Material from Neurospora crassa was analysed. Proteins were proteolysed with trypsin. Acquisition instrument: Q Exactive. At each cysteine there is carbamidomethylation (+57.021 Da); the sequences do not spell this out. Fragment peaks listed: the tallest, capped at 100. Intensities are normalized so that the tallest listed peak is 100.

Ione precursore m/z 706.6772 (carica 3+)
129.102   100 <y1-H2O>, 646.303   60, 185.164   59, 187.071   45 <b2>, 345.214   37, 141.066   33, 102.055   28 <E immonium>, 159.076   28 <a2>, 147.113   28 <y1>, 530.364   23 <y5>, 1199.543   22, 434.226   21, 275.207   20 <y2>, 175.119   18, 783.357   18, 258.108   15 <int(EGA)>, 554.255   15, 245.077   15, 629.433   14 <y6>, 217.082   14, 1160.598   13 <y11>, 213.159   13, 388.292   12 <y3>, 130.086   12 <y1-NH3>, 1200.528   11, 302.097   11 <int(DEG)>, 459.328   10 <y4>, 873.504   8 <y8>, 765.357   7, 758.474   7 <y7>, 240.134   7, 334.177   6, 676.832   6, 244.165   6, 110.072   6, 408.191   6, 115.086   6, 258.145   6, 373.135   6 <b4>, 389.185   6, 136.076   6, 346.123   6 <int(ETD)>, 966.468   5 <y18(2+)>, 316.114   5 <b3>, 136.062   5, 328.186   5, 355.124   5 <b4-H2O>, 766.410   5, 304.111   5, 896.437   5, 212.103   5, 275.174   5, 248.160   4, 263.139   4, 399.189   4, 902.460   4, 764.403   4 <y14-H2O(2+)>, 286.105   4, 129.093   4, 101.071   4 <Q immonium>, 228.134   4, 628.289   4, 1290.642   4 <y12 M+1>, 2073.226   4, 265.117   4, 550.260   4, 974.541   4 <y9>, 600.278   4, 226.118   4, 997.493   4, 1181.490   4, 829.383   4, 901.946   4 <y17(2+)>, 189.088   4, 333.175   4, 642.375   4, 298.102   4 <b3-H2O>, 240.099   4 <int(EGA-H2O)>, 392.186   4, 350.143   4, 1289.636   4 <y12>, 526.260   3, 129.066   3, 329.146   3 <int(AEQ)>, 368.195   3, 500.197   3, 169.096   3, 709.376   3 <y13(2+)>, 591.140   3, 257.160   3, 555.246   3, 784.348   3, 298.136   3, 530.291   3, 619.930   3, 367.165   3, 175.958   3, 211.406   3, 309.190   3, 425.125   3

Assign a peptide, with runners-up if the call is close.
  ADEGAEQKEGETDEVAALKK [confident]

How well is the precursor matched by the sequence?
Calc. m/z 706.6781, error -1.3 ppm.

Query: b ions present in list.
b2, b3 and b4.